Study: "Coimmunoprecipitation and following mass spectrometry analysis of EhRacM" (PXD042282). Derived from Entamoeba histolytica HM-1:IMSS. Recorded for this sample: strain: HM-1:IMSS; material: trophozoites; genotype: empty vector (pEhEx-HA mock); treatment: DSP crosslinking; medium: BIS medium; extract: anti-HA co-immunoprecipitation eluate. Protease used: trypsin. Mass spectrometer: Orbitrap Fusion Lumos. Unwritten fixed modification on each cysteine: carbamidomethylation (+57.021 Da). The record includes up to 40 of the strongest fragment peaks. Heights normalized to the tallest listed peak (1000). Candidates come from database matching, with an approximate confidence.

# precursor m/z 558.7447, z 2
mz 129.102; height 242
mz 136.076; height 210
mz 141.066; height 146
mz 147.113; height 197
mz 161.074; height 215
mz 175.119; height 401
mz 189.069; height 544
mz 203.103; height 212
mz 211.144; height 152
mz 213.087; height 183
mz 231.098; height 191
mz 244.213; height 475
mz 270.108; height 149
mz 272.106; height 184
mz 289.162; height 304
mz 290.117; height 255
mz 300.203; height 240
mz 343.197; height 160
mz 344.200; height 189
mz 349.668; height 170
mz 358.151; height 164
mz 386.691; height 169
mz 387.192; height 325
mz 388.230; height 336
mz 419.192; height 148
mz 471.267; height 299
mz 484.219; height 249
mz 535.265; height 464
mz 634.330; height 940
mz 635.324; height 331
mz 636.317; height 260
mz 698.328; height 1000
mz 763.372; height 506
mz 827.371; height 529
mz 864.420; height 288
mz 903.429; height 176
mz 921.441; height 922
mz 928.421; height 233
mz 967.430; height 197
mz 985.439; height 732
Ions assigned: 175.119 [y1 +R], 289.162 [y2 +N], 388.230 [y3 +V], 535.265 [y4 +M[Oxidation]], 698.328 [y5 +Y], 349.668 [y5²⁺], 827.371 [y6 +E], 928.421 [y7 +T], 985.439 [y8 +G], 189.069 [b2 +MG], 290.117 [b3 +T], 471.267 [y4-CH4SO], 634.330 [y5-CH4SO], 763.372 [y6-CH4SO], 864.420 [y7-CH4SO], 921.441 [y8-CH4SO], 967.430 [y8-H2O], 484.219 [y8-H2O²⁺], 272.106 [b3-H2O], 161.074 [a2], 203.103 [TE-CO internal], 213.087 [TE-H2O internal], 231.098 [TE internal], 136.076 [Y immonium]
Assignment: MGTEYM[Oxidation]VNR
Estimated confidence: very strong
Alternatives: none
Calculated monoisotopic mass: 1115.4740 Da
Precursor mass error: +0.8 ppm
Matched intensity: 73%
Cleavages seen: 8 of 8
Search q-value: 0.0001
Source protein: Dynamin-like protein (EHI_052740, C4M3R5)
Position in protein: 268-276
Order not fixed by the main ion series: none